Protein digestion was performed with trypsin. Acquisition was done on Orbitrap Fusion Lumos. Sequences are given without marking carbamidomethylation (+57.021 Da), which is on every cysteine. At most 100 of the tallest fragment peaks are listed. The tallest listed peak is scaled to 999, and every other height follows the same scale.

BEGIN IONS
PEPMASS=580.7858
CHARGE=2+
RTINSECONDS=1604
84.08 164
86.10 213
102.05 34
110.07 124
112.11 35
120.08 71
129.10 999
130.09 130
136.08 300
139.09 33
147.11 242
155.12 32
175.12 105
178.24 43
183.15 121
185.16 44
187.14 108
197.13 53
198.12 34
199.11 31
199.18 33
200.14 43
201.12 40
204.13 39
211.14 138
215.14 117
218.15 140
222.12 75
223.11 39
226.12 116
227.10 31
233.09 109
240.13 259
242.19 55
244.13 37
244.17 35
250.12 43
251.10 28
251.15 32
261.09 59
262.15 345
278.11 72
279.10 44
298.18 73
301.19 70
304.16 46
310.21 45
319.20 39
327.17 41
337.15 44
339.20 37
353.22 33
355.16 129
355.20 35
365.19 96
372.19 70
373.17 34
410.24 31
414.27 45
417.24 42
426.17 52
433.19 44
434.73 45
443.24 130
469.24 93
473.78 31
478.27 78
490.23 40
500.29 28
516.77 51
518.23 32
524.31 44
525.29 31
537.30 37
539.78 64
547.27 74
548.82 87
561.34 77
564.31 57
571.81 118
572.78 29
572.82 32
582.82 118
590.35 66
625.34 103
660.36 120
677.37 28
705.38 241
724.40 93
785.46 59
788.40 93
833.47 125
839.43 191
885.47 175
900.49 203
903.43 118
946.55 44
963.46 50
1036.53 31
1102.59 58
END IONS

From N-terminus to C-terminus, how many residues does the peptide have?
A total of 9 residues.

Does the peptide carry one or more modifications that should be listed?
Yes. What should be reported: oxidation on M7.

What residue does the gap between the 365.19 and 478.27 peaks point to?
The peaks are 113.08 apart, matching leucine or isoleucine (L/I) with residue mass 113.08.

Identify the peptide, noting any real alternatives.
EKDYFLM(+15.99)AK
Probability correct: 99%

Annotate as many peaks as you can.
ion	m/z
y1-H2O	129.10
immonium Y	136.08
b2-H2O	240.13
y1	147.11
immonium L/I	86.10
y7-CH4SO	839.43
immonium K-NH3	84.08
y2	218.15
y1-NH3	130.09
b3-H2O	355.16
y7	903.43
y5	625.34
y3	365.19
y6	788.40
y6-CH4SO	724.40
y4	478.27
y5-CH4SO	561.34
immonium F	120.08
y3-CH4SO	301.19
int(DYF)	426.17
y4-CH4SO	414.27
y2-H2O	200.14
y2-NH3	201.12
b3	373.17
a1	102.05
b4-H2O	518.23

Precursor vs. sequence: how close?
The mass error is -1.1 ppm, as the calculated m/z is 580.7864.

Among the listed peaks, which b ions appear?
b3.

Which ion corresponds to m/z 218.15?
What appears at m/z 218.15 is y2, namely the last 2 residues (AK), charge 1+.

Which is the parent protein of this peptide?
NAD-dependent epimerase/dehydratase family protein (PI172_0185, A0AAD1BG81), residues 189 to 197 (shared; other genes: 13).